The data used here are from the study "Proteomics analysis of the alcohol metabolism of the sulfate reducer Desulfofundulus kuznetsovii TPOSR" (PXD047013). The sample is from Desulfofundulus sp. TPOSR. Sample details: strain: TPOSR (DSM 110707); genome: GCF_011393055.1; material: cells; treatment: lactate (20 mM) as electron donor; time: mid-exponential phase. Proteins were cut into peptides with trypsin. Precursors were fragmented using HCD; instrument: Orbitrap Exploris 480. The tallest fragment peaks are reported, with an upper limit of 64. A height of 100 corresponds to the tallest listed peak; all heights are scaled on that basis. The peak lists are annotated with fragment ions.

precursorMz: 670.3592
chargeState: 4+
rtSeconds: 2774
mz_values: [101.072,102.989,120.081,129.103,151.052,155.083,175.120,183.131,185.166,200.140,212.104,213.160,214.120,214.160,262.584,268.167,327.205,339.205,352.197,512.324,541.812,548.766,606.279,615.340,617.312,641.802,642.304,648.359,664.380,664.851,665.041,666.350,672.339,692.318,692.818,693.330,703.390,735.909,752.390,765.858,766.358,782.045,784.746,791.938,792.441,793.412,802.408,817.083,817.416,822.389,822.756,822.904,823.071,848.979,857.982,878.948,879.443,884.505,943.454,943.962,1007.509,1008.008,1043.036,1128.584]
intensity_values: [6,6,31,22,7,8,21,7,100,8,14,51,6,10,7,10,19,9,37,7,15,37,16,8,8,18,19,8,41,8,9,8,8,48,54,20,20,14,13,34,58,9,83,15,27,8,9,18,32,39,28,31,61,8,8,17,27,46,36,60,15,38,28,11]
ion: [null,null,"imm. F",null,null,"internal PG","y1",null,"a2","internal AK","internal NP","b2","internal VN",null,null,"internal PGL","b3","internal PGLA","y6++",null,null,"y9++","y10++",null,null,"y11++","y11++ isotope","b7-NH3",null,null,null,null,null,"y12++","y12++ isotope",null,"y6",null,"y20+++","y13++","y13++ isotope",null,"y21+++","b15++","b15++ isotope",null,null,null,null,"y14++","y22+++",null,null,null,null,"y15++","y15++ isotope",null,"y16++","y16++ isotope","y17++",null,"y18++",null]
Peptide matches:
  LVNPGLAKEILFTADMFDAETARR	near certain, 99%
PTMs: none | Chemical formula: C119H192N32O36S | Calculated monoisotopic mass: 2677.3898 Da | Precursor error: +6.7 ppm | Bond coverage: 15 of 23 | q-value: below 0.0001 | Protein: short-chain-enoyl-CoA hydratase (SAMN02745219_02857, A0A1M6KEN0) | Location: 152-175 | Measured neutral mass: 2677.408 Da | Order not fixed by the main ion series: L1-V2, G5-L6, M16-D18, A19-R23